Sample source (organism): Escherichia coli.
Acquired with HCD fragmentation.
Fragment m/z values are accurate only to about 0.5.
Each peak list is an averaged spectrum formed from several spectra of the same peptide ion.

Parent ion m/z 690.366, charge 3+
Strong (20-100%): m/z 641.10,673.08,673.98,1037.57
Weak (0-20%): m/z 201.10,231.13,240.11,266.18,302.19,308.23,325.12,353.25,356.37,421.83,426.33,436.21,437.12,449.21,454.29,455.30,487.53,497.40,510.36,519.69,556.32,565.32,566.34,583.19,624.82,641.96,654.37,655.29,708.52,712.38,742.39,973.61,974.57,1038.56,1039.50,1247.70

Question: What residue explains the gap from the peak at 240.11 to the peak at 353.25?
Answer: The residue mass of leucine or isoleucine (L/I) is 113.08, which matches the gap of 113.14.

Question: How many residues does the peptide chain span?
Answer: Number of residues: 19.

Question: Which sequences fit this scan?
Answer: Q(-17.03)QLTEAAPPLPVVSVPHM(+15.99)R, 0.99

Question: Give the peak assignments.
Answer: b2 = 240.11 | a3 = 325.12 | b3 = 353.25 | a4 = 426.33 | b4-H2O = 436.21 | b4-H2O isotope = 437.12 | b4 = 454.29 | b4 isotope = 455.30 | y9-H2O 2+ = 510.36 | y4 = 556.32 | b5-H2O or b11 2+ = 565.32 | b5 = 583.19 | b6 = 654.37 | y12 2+ = 673.08 | y6 = 742.39 | y9 = 1037.57 | y9 isotope = 1038.56 | y11 = 1247.70

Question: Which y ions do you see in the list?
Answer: y4, y6, y9, y11 and y12.

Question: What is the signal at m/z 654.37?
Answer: The signal at m/z 654.37 is annotated b6: the first 6 residues (QQLTEA), charge 1+.

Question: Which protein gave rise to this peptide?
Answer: Anthranilate synthase component 1 (trpE, P00895), residues 217 to 235.